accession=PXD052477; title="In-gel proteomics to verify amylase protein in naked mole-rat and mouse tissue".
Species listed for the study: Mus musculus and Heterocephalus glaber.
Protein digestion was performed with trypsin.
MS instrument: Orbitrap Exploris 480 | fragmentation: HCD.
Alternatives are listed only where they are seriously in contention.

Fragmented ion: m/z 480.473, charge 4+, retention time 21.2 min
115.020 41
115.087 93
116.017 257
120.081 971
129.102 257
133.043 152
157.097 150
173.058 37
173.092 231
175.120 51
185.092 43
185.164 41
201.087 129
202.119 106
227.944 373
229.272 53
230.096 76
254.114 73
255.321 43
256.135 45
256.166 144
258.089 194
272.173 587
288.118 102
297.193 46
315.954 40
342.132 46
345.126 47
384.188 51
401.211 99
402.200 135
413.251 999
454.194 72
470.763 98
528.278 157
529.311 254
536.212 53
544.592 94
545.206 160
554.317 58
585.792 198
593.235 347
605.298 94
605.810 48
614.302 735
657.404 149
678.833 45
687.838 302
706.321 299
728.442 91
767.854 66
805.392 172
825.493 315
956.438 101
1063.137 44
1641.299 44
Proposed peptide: AQ(deam)SPC(cam)FGDDDPAKKEPR - 98%
PTMs: deamidation on Q2 and carbamidomethylation on C5
Chemical formula: C80H123N23O30S
Measured neutral mass: 1917.863 Da
Annotated peaks:
Imm-F	120.081
Imm-C(cam)	133.043
internal SP-CO	157.097
internal GD	173.058
a2	173.092
y1	175.120
internal SP	185.092
b2	201.087
internal PC(cam)-CO	230.096
internal PC(cam)	258.089
y2	272.173
b3	288.118
internal PAK	297.193
y3-NH3	384.188
y3	401.211
y7^2+	413.251
y8^2+	470.763
y9^2+	528.278
y4	529.311
y14^3+	544.592
b5	545.206
y10^2+	585.792
y11-H2O^2+	605.298
y11^2+	614.302
y5	657.404
y12-H2O^2+	678.833
y12^2+	687.838
y6	728.442
y13^2+	767.854
y7	825.493